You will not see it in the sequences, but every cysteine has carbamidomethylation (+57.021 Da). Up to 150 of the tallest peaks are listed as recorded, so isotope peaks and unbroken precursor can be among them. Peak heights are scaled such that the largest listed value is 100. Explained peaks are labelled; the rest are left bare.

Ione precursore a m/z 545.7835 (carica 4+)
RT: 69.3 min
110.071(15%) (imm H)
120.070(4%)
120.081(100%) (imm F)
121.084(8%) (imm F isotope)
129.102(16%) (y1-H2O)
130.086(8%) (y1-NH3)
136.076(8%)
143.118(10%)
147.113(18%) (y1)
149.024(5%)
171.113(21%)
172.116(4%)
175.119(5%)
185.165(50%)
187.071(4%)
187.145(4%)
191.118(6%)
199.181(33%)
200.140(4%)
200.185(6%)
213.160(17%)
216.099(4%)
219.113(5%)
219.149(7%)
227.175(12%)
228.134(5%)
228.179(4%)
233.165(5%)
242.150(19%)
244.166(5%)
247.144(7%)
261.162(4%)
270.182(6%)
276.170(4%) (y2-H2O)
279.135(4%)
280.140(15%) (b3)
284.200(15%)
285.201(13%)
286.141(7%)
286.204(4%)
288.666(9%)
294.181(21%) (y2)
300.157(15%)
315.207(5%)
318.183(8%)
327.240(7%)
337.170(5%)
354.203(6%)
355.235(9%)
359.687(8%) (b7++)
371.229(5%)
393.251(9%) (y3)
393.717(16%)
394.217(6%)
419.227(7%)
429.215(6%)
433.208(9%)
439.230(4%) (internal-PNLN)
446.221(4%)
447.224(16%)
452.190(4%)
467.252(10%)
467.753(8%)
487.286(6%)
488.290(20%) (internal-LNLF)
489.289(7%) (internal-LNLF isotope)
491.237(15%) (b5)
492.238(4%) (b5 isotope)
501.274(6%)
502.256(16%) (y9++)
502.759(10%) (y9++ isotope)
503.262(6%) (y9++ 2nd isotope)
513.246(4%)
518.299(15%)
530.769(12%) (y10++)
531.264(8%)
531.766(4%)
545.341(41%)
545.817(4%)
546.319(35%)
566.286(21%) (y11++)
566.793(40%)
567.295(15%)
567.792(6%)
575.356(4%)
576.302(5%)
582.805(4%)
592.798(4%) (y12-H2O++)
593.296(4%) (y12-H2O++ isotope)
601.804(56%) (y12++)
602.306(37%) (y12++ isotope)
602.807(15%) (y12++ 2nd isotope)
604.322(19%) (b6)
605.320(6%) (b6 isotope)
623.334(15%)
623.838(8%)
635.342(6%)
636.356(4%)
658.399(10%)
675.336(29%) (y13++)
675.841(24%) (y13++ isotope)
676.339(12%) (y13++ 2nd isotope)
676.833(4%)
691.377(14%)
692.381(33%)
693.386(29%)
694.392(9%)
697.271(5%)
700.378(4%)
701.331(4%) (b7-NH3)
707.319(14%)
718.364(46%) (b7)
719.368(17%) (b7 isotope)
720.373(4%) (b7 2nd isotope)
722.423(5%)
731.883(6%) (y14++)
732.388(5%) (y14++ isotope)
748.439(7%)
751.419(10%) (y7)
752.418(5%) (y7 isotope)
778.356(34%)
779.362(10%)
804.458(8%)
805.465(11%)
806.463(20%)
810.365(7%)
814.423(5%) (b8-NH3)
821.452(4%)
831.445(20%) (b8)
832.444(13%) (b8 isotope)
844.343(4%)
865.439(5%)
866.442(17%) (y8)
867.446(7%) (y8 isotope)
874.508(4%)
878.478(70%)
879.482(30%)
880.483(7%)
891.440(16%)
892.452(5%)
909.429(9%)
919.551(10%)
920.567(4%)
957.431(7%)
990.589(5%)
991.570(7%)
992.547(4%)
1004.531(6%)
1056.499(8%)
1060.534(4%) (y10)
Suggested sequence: AAHPNLNLFAAGHDGGMIVFK 0.99
Modified residues: none
Theoretical neutral mass: 2179.0997 Da
Share of listed intensity explained: 39%
Bond coverage: 14 of 20
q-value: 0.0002
Organism: Mus musculus
Residues whose order the peaks leave open: A1-H3, P4-N5, G15-I18

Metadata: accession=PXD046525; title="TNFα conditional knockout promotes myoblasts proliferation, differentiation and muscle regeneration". Species of origin: Mus musculus. The study asks how loss of TNFα in muscle affects myoblast differentiation and which proteins in the TNFα pathway change. Primary myoblasts from floxed control and TNFα conditional knockout mice were differentiated for 2 days, and their nuclear and cytoplasmic proteins were profiled separately. Conditions of this sample: material: primary myoblasts; genotype: floxed control (Tnf flox); time: 2 days differentiation; extract: cytoplasmic protein fraction. Digested with trypsin. The instrument in this experiment was Orbitrap Exploris 480; ions were fragmented by HCD.